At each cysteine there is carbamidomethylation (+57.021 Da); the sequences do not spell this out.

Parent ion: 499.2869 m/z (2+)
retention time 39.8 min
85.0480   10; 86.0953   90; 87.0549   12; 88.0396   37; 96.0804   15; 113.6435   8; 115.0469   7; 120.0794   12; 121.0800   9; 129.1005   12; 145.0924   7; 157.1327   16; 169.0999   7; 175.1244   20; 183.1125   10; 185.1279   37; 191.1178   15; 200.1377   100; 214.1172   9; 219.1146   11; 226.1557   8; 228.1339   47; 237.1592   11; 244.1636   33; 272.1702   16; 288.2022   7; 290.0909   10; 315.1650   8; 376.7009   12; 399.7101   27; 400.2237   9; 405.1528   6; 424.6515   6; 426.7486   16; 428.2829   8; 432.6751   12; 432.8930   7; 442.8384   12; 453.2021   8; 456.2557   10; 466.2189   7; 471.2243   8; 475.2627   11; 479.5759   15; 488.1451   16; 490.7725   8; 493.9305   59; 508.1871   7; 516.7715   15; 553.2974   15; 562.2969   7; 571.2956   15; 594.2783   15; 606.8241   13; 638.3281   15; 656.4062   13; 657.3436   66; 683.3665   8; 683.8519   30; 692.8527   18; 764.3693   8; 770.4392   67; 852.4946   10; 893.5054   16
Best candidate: NINEVLAPK
Confidence: 0.99
Other contenders: none
Elemental formula: C44H76N12O14
Mass error: -1.1 ppm
Share of listed intensity explained: 36%
Matched peaks:
ion	m/z
Imm-L/I	86.0953
a1	87.0549
y1-H2O	129.1005
a2	200.1377
y2-H2O	226.1557
b2	228.1339
y2	244.1636
y4	428.2829
b4-H2O	453.2021
b4	471.2243
p-NH3++	490.7725
y6	656.4062
b6	683.3665
y7	770.4392

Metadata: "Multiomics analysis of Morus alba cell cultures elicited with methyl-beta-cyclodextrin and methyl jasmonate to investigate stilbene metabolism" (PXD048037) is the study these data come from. The specimen is from Morus alba. Recorded for this sample: material: suspension culture cells; extract: total protein, phenol extraction, tryptic digest. Peptides were generated by digestion with trypsin. Fragmentation by CID; spectra measured on 6550 iFunnel Q-TOF LC/MS.